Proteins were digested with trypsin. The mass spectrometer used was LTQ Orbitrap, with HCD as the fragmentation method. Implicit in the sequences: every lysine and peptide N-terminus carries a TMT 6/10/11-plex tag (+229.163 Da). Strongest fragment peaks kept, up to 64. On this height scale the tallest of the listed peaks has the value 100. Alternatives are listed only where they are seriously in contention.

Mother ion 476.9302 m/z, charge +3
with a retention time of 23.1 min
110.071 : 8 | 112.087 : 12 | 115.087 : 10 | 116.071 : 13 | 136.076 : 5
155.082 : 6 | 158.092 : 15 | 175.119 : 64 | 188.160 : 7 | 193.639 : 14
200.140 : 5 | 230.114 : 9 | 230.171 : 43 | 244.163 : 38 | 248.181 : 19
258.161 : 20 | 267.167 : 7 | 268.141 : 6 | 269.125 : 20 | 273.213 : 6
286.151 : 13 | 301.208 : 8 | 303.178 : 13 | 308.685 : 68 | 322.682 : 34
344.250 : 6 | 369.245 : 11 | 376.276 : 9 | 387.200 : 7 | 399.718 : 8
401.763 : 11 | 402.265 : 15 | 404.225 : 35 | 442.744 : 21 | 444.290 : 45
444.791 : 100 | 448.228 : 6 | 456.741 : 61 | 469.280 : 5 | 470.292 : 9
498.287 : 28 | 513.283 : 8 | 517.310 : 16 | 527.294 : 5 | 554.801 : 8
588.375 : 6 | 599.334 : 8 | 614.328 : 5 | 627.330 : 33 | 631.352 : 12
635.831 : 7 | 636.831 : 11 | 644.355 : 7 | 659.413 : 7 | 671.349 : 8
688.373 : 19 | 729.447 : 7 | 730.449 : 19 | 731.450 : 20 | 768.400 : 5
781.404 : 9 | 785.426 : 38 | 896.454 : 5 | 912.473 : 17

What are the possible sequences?
REEPGNITQR
Match probability: 0.99

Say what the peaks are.
y1: 175.12
b6²⁺: 456.74
whole tag: 230.17
y7: 785.43
y3: 404.23
b3²⁺: 322.68
b3-NH3: 627.33
b2-NH3: 498.29
b2²⁺: 258.16
internal PGN: 269.13
y6: 688.37
b6: 912.47
y4: 517.31
y1-NH3: 158.09
b1²⁺: 193.64
y2-NH3: 286.15
y2: 303.18
Imm-R-NH3: 112.09
y5: 631.35
internal TQ: 230.11
b5-NH3: 781.40
b5²⁺: 399.72
b8-H2O²⁺: 554.80
y6-NH3: 671.35
b7²⁺: 513.28
b3: 644.36
y3-NH3: 387.20
internal PG: 155.08
b6-NH3²⁺: 448.23
y7-NH3: 768.40
y5-NH3: 614.33
y8-H2O: 896.45

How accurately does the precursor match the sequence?
By calculation the m/z is 476.9301, which means an error of +0.3 ppm.

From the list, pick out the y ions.
y1, y2, y3, y4, y5, y6 and y7.

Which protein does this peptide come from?
Spectrin alpha chain, erythrocytic 1 (SPTA1, P02549), residues 1047 to 1056.

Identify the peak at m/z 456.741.
Ion b6²⁺ is the peak at m/z 456.741: the first 6 residues (REEPGN), charge 2+.